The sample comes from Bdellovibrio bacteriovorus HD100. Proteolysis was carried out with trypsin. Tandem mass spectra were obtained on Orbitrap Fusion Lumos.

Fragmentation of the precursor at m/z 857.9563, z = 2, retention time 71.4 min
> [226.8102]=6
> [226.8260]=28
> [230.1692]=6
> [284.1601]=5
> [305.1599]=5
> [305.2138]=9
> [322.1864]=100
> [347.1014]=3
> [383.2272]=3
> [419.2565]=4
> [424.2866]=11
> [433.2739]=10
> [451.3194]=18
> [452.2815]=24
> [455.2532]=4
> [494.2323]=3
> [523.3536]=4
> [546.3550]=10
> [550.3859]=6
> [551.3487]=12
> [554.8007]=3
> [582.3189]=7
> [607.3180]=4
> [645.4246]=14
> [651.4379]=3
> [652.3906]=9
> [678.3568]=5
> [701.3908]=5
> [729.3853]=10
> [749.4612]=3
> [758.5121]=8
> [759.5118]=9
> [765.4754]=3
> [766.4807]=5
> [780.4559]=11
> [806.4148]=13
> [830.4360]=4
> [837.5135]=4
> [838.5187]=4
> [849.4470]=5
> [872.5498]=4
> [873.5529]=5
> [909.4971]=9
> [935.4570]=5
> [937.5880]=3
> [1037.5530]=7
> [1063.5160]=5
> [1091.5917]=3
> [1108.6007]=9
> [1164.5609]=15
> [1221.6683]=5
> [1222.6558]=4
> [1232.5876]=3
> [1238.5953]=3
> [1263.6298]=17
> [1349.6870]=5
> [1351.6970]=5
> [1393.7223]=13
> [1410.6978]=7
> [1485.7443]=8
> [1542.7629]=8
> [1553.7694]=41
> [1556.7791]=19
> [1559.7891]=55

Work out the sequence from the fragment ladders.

At charge 2+, a precursor m/z of 857.9563 gives a neutral mass of 1713.898 Da.

The y series goes from the C-terminus, and its starting value is water plus a proton (19.018):
y2 322.1864: +303.1686 = perhaps F + R (order unknown)
y4 494.2323: +172.0459 = perhaps D + G (order unknown)
y5 607.3180: +113.0857 = L/I
y6 678.3568: +71.0388 = A
y7 806.4148: +128.0580 = Q
y8 935.4570: +129.0422 = E
y9 1063.5160: +128.0590 = Q
y10 1164.5609: +101.0449 = T
y11 1263.6298: +99.0689 = V
MH+ minus the last y ion: 451.28 = F with the terminal +304.21

The b-ion series, read from the N-terminus, with a start of 1.007 (one proton):
b1 452.2815: +451.2742 = F with the terminal +304.21
b2 551.3487: +99.0672 = V
b3 652.3906: +101.0419 = T
b4 780.4559: +128.0653 = Q
b5 909.4971: +129.0412 = E
b6 1037.5530: +128.0559 = Q
b7 1108.6007: +71.0477 = A
b8 1221.6683: +113.0676 = L/I
b10 1393.7223: +172.0540 = perhaps D + G (order unknown)
MH+ minus water minus the last b ion: 303.17 = perhaps F + R (order unknown)

These singly charged ions give only part of the sequence: [TMTpro]-FVTQEQAL[172.0540 Da][303.1686 Da]. L = Leu or Ile.

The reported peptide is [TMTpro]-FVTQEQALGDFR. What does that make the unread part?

Gap 172.0540 -> GD (172.048)
Gap 303.1686 -> FR (303.170)
The whole peptide comes to 1713.901 Da, against 1713.898 measured.

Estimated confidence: very high, 99%
Annotation: 305.1599 [y2-NH3], 305.2138 [tag ion], 322.1864 [y2], 424.2866 [a1], 452.2815 [b1], 494.2323 [y4], 523.3536 [a2], 551.3487 [b2], 607.3180 [y5], 652.3906 [b3], 678.3568 [y6], 780.4559 [b4], 806.4148 [y7], 849.4470 [precursor-NH3^2+], 909.4971 [b5], 935.4570 [y8], 1037.5530 [b6], 1063.5160 [y9], 1108.6007 [b7], 1164.5609 [y10], 1221.6683 [b8], 1263.6298 [y11], 1393.7223 [b10]